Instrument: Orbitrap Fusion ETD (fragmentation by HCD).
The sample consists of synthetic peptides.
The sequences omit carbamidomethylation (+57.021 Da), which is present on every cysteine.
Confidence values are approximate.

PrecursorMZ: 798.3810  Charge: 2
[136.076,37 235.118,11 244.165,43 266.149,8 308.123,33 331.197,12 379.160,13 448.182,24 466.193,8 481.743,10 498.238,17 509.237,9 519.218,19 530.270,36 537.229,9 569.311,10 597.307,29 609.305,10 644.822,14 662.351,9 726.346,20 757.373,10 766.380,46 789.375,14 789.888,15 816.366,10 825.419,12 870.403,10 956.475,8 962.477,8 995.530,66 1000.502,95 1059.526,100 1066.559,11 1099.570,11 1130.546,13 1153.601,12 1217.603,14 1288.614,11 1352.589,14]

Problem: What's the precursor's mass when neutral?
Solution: First m/z − 1.00728, then × 2: 1594.747 Da.

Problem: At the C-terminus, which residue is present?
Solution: Lysine [K].

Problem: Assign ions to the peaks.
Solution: 136.076 imm. Y | 235.118 internal PH | 244.165 y2 | 308.123 b3 | 331.197 y3 | 379.160 b4 | 448.182 b5-H2O | 466.193 b5 | 481.743 y8 2+ | 509.237 a6 | 519.218 b6-H2O | 530.270 y9 2+ | 537.229 b6 | 609.305 y11 2+ | 644.822 y12 2+ | 662.351 y6-CH4SO | 726.346 y6 | 766.380 prec-CH4SO 2+ | 789.375 prec-H2O 2+ | 789.888 prec-H2O 2+ isotope | 825.419 y7 | 870.403 b9 | 962.477 y8 | 995.530 y9-CH4SO | 1059.526 y9 | 1066.559 y10-CH4SO | 1130.546 y10 | 1153.601 y11-CH4SO | 1217.603 y11 | 1288.614 y12 | 1352.589 b13

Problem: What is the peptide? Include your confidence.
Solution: SGYASAPHVTM(+15.99)FSPK, 0.99

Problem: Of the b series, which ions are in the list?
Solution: b3, b4, b5, b6, b9 and b13.

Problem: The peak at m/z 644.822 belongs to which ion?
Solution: For m/z 644.822, the assignment is y12 2+: the last 12 residues (ASAPHVTMFSPK), charge 2+.

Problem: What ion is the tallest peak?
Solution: That peak, m/z 1059.526, is y9: the last 9 residues (PHVTMFSPK), charge 1+.